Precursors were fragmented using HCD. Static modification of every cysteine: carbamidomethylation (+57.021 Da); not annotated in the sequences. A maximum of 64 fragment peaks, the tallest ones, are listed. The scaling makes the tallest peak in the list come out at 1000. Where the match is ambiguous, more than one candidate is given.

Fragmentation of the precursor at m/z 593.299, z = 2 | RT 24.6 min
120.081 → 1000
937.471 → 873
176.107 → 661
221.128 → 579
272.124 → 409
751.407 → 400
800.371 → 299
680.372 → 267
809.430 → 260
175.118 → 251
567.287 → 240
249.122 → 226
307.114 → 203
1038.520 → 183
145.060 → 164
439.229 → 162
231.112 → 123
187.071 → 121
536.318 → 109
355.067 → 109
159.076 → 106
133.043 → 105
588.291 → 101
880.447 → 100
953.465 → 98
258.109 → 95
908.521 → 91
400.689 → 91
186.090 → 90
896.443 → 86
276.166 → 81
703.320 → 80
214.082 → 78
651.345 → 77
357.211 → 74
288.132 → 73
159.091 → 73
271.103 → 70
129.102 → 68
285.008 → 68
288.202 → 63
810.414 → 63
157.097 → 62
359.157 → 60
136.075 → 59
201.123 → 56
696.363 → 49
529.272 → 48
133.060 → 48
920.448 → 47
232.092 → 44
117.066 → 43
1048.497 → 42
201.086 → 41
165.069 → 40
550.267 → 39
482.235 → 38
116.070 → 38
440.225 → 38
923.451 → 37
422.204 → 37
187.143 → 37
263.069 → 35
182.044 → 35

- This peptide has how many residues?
  10 amino acid residues.

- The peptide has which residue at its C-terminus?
  R, that is, arginine.

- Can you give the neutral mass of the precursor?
  Mass (neutral) 1184.583 Da, computed as (m/z − 1.00728) × 2.

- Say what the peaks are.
  y1+ at 175.118; y2+ at 276.166; y3+ at 439.229; y4+ at 567.287; y5+ at 680.372; y6+ at 751.407; y7+ at 880.447; y8+ at 937.471; y9+ at 1038.520; b2+ at 249.122; y3-NH3+ at 422.204; y8-NH3+ at 920.448; b2-H2O+ at 231.112; b3-H2O+ at 288.132; a2+ at 221.128; internal TG at 159.076; internal GE at 187.071; internal EA at 201.086; internal GEA at 258.109; internal TGEA at 359.157; imm F at 120.081; imm Y at 136.075

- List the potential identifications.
  FTGEALQYTR (confidence 99%)

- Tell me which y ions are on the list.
  y1, y2, y3, y4, y5, y6, y7, y8 and y9.

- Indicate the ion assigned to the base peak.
  The peak at m/z 120.081 is assigned to imm F, which represents the immonium ion of phenylalanine.